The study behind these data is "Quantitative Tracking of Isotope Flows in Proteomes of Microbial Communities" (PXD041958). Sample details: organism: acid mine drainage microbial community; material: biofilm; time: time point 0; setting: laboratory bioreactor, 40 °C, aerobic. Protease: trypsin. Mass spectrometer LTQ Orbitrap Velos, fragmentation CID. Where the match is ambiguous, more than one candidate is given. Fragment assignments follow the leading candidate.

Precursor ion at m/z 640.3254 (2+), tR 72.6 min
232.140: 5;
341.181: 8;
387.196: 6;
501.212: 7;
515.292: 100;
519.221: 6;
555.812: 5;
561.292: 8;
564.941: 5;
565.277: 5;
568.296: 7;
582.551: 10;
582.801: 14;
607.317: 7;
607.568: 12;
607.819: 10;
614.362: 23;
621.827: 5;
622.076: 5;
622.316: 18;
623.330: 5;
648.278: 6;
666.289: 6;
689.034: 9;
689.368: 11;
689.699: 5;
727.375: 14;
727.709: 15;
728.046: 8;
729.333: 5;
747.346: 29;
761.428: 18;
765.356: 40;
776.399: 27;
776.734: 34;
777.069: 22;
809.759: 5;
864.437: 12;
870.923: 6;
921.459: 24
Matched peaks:
232.140 y2
515.292 y5
614.362 y6
761.428 y7
864.437 y8
921.459 y9
561.292 y11²⁺
519.221 b6
666.289 b7
765.356 b8
341.181 b4-H2O
501.212 b6-H2O
648.278 b7-H2O
747.346 b8-H2O
Top candidate: GTSLGCFVPSVGR, 99%
Theoretical neutral mass: 1278.6391 Da; Bonds covered: 7 of 12; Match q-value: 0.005; Precursor neutral mass: 1278.636 Da; Cleavage: one end was not made by the enzyme